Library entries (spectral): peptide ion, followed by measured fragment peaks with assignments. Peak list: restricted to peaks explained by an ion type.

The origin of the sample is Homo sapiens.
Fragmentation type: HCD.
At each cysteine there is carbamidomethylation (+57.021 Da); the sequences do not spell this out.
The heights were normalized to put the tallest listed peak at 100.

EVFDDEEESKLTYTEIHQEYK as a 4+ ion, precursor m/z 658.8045
* pk 120.081 100 "Imm-F"
* pk 129.102 15 "y1-H2O"
* pk 130.086 4 "y1-NH3"
* pk 136.076 8 "Imm-Y"
* pk 147.113 6 "y1"
* pk 201.124 40 "a2"
* pk 211.108 14 "b2-H2O"
* pk 229.118 11 "b2"
* pk 231.062 5 "int. DD"
* pk 235.108 11 "int. FD-CO"
* pk 245.076 6 "int. DE"
* pk 263.103 33 "int. FD"
* pk 292.165 4 "y2-H2O"
* pk 310.176 43 "y2"
* pk 352.671 4 "y5++"
* pk 358.177 8 "b3-H2O"
* pk 360.105 5 "int. DDE"
* pk 378.130 13 "int. FDD"
* pk 409.214 7 "y6++"
* pk 473.206 4 "b4-H2O"
* pk 507.173 4 "int. FDDE"
* pk 524.261 5 "y8++"
* pk 567.277 9 "y4"
* pk 597.275 4 "y9-NH3++"
* pk 597.775 6 "y9-NH3++ M+1"
* pk 601.775 14 "y19++++"
* pk 602.027 16 "y19++++ M+1"
* pk 605.792 6 "y9++"
* pk 633.311 5 "y15+++"
* pk 656.313 6 "y10++"
* pk 656.816 6 "y10++ M+1"
* pk 676.323 8 "y16+++"
* pk 704.337 24 "y5"
* pk 712.859 5 "y11++"
* pk 714.669 20 "y17+++"
* pk 753.010 34 "y18+++"
* pk 802.035 20 "y19+++"
* pk 817.421 11 "y6"
* pk 820.421 4 "y13++"
* pk 884.940 5 "y14++"
* pk 946.466 8 "y7"
* pk 949.467 4 "y15++"
* pk 949.963 5 "y15++ M+1"
* pk 1047.511 9 "y8"
* pk 1210.570 4 "y9"
Conf.: 0.99

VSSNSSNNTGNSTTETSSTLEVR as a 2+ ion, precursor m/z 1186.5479
* pk 175.119 52 "y1"
* pk 202.082 8 "int. SN"
* pk 274.188 71 "y2"
* pk 403.230 61 "y3"
* pk 516.314 28 "y4"
* pk 617.363 38 "y5"
* pk 659.268 11 "b7-NH3"
* pk 704.402 48 "y6"
* pk 791.430 55 "y7"
* pk 891.378 10 "b9"
* pk 892.475 87 "y8"
* pk 1021.515 43 "y9"
* pk 1178.032 34 "p-NH3++"
* pk 1223.615 51 "y11"
* pk 1310.636 75 "y12"
* pk 1424.688 24 "y13"
* pk 1481.709 100 "y14"
* pk 1582.769 54 "y15"
Conf.: 0.99